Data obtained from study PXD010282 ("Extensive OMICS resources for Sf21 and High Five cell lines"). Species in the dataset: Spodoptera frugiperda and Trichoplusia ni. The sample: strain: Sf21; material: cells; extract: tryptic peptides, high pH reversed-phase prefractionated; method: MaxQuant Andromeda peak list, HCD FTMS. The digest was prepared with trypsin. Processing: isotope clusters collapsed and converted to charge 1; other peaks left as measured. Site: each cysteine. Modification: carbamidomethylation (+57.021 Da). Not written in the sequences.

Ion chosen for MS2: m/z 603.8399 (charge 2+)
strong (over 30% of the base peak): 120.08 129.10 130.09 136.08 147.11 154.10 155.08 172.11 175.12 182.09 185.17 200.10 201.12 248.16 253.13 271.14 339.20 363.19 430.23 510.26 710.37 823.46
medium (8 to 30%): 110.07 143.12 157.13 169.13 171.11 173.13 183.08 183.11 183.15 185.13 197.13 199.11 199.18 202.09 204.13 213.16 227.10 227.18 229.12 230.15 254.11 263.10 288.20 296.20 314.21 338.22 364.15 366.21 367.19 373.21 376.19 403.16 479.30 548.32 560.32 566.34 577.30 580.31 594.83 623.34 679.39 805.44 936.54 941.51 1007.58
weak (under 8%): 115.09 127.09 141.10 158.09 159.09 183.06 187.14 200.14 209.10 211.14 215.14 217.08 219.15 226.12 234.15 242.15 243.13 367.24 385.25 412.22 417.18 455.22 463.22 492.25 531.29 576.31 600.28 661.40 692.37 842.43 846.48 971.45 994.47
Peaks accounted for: {"120.08": "imm F", "129.10": "y1-H2O", "130.09": "y1-NH3", "147.11": "y1", "157.13": "internal AI-CO", "172.11": "a2", "173.13": "internal LS-CO", "182.09": "b2-H2O", "183.08": "b2-NH3", "183.11": "internal LS-H2O", "185.13": "internal AI", "199.18": "internal IL-CO", "200.10": "b2", "201.12": "internal LS", "217.08": "internal DT", "227.18": "internal IL", "230.15": "y2-H2O", "248.16": "y2", "253.13": "b3-H2O", "254.11": "b3-NH3", "263.10": "internal FD", "271.14": "b3", "296.20": "internal ILS-H2O", "314.21": "internal ILS", "363.19": "y3", "366.21": "b4-H2O", "367.19": "b4-NH3", "376.19": "internal LFD", "385.25": "internal AILS", "463.22": "internal SLFD", "479.30": "b5-H2O", "492.25": "y4-H2O", "510.26": "y4", "566.34": "b6-H2O", "594.83": "parent-H2O^2+", "623.34": "y5", "692.37": "y6-H2O", "710.37": "y6", "823.46": "y7", "936.54": "y8", "941.51": "b9-H2O", "1007.58": "y9"}
Best candidate: QAAILSLFDTK, secure
Modifications: none; Chemical formula: C55H91N13O17; Calculated mass: 1205.6656 Da; Source protein: Deoxynucleotidyltransferase terminal-interacting protein 2 (LOC118262872, A0A9R0CV90); Precursor neutral mass: 1205.665 Da; Residues the ladder does not order: Q1-A2